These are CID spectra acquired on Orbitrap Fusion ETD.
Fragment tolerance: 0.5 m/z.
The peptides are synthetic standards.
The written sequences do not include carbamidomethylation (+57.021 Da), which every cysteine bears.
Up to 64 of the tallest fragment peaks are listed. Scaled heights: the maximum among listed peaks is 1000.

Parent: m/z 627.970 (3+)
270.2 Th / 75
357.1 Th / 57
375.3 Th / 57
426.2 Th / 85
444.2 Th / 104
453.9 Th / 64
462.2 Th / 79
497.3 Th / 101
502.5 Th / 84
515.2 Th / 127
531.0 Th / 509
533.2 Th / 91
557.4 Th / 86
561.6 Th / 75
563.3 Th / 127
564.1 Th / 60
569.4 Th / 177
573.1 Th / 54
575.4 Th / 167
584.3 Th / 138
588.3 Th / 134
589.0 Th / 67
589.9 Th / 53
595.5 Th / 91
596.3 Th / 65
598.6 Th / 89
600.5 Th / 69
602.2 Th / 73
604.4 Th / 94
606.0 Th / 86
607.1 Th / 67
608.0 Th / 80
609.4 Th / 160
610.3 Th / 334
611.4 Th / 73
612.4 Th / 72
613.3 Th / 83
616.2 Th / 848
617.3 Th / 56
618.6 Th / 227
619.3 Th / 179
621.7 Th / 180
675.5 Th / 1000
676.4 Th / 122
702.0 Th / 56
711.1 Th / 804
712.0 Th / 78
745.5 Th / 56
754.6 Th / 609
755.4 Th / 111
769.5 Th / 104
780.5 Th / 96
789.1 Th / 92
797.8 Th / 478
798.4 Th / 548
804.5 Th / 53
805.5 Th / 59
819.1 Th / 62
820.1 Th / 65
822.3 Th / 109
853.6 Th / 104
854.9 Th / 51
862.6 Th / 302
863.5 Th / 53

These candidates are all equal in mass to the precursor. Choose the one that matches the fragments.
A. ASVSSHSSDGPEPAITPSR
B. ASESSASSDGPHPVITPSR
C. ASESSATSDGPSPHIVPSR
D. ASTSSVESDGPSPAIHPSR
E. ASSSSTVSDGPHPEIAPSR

Selected: B, ASESSASSDGPHPVITPSR. The matched b and y ions number 8 for A, 19 for B, 10 for C, 5 for D and 11 for E.

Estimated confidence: 99%
Fragment ions:
769.5  y_7
502.5  y_9^2+
531.0  y_10^2+
588.3  y_11^2+
675.5  y_13^2+
711.1  y_14^2+
754.6  y_15^2+
797.8  y_16^2+
862.6  y_17^2+
575.4  y_17^3+
375.3  b_4
462.2  b_5
533.2  b_6
822.3  b_9
557.4  b_12^2+
606.0  b_13^2+
270.2  b_3-18
357.1  b_4-18
444.2  b_5-18
515.2  b_6-18
602.2  b_7-18